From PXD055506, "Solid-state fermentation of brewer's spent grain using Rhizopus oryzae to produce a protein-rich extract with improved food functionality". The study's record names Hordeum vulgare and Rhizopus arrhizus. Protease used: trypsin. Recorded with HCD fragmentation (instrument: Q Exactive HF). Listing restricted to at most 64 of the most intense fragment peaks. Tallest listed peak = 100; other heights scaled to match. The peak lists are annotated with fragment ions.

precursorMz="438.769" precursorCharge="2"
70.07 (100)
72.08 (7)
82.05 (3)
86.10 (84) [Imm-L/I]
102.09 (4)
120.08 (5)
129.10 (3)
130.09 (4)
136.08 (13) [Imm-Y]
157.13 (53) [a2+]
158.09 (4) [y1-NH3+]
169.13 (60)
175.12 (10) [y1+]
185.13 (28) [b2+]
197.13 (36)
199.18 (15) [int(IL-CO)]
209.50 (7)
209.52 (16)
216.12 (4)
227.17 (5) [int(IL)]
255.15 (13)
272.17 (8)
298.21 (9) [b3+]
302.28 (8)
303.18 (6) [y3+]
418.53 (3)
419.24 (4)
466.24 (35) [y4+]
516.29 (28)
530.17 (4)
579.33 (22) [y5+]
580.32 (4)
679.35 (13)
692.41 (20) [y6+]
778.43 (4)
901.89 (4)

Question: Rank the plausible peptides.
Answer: AILIYAGR (98%)

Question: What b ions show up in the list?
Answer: b2 and b3.

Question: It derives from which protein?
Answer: fumarate reductase (NADH) (G6F51_007748, A0A9P7C9L2, Rhizopus oryzae), residues 593 to 600 (shared; other genes: 1).

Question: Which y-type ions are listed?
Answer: y1, y3, y4, y5 and y6.

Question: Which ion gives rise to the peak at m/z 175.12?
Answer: m/z 175.12 is due to y1+, that is, the last residue (R), charge 1+.